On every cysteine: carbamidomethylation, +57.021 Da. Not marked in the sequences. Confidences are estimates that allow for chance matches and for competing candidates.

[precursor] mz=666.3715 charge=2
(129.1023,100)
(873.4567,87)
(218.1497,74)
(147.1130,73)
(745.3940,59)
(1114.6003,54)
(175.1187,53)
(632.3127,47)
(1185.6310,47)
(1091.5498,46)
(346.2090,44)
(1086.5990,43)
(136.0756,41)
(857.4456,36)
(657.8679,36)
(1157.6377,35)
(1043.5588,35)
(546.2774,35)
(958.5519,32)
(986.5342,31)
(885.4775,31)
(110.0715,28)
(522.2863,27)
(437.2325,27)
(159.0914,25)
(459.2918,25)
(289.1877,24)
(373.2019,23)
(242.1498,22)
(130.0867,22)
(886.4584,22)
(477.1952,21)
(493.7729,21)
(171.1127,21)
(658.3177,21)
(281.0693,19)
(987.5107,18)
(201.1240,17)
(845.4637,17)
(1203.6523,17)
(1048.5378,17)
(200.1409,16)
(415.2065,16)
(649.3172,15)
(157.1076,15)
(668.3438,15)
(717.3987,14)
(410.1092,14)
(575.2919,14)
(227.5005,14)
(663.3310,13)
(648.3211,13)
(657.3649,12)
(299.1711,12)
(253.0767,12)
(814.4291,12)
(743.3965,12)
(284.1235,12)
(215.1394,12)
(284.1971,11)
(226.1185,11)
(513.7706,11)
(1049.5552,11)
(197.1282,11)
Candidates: {"RSPYAGLQLGAAK": "99%"}
Mods: none
Monoisotopic mass: 1330.7357 Da
Bond coverage: 8 of 12
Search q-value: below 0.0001
Neutral mass: 1330.728 Da
Order taken from the database: R1-A5
Fragment assignments:
(129.1023,100) [y1-H2O]
(873.4567,87) [b8]
(218.1497,74) [y2]
(147.1130,73) [y1]
(745.3940,59) [b7]
(1114.6003,54) [b11]
(175.1187,53) [?]
(632.3127,47) [b6]
(1185.6310,47) [b12]
(1091.5498,46) [?]
(346.2090,44) [y4]
(1086.5990,43) [a11]
(136.0756,41) [Y immonium]
(857.4456,36) [?]
(657.8679,36) [parent-NH3++]
(1157.6377,35) [y12-H2O]
(1043.5588,35) [b10]
(546.2774,35) [?]
(958.5519,32) [a9]
(986.5342,31) [b9]
(885.4775,31) [?]
(110.0715,28) [?]
(522.2863,27) [b10++]
(437.2325,27) [b8++]
(159.0914,25) [?]
(459.2918,25) [y5]
(289.1877,24) [y3]
(373.2019,23) [b7++]
(242.1498,22) [int. LQ]
(130.0867,22) [y1-NH3]
(886.4584,22) [?]
(477.1952,21) [?]
(493.7729,21) [b9++]
(171.1127,21) [int. GL]
(658.3177,21) [?]
(281.0693,19) [?]
(987.5107,18) [?]
(201.1240,17) [y2-NH3]
(845.4637,17) [a8]
(1203.6523,17) [?]
(1048.5378,17) [?]
(200.1409,16) [y2-H2O]
(415.2065,16) [?]
(649.3172,15) [?]
(157.1076,15) [?]
(668.3438,15) [?]
(717.3987,14) [a7]
(410.1092,14) [?]
(575.2919,14) [b5]
(227.5005,14) [?]
(663.3310,13) [?]
(648.3211,13) [?]
(657.3649,12) [parent-H2O++]
(299.1711,12) [int. GLQ]
(253.0767,12) [?]
(814.4291,12) [?]
(743.3965,12) [?]
(284.1235,12) [?]
(215.1394,12) [?]
(284.1971,11) [?]
(226.1185,11) [?]
(513.7706,11) [b10-NH3++]
(1049.5552,11) [?]
(197.1282,11) [?]

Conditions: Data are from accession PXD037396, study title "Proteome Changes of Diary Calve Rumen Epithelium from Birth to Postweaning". The biological material was derived from Bos taurus. Sample details: strain: Holstein; material: rumen epithelium. Cleaved with trypsin. Acquisition: HCD on Q Exactive HF.